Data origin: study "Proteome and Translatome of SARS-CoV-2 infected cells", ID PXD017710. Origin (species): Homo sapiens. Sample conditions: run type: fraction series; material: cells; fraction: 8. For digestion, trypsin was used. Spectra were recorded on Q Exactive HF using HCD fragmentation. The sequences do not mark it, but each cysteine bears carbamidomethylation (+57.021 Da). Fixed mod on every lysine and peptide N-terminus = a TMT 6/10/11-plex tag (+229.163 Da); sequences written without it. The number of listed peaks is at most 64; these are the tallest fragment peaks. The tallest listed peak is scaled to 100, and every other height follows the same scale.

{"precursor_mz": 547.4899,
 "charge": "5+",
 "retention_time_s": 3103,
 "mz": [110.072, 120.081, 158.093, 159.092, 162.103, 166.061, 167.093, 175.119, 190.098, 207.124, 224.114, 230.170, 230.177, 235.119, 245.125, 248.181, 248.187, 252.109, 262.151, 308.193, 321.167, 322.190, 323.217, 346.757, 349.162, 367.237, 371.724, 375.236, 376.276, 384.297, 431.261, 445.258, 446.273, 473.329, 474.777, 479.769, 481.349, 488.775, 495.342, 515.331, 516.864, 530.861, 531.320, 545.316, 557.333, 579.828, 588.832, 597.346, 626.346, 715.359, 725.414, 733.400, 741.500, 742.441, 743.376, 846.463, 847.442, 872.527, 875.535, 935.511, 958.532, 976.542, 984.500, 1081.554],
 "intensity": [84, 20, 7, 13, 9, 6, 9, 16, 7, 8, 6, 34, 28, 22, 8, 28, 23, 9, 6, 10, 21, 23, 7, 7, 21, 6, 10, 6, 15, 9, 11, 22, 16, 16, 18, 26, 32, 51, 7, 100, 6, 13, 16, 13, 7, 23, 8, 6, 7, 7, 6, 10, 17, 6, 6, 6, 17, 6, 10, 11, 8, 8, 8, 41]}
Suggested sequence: RQEVFSLSQPGGHPHNWTAISR (very strong, 99%)
Mods: only the fixed ones
Formula: C118[13C]4H186N37[15N]O34
Explained intensity: 55%
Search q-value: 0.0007
Species: Homo sapiens
Stretches of unproven order: R1-E3, P10-H13, W17-T18
Interpreted peaks:
  110.072 imm H
  120.081 imm F
  158.093 y1-NH3
  159.092 imm W
  175.119 y1
  207.124 int. HP-CO
  224.114 int. HN-CO
  230.170 cleaved tag
  235.119 int. HP
  245.125 y2-NH3
  252.109 int. HN
  262.151 y2
  322.190 b3^2
  349.162 int. PHN
  371.724 b4^2
  375.236 y3
  445.258 b5^2
  446.273 y4
  479.769 b6-H2O^2
  488.775 b6^2
  545.316 b7^2
  579.828 b8-H2O^2
  588.832 b8^2
  626.346 b3-NH3
  715.359 y13^2
  725.414 b4-NH3
  733.400 y6
  742.441 b4
  847.442 y7
  958.532 b6-H2O
  976.542 b6
  984.500 y8
  1081.554 y9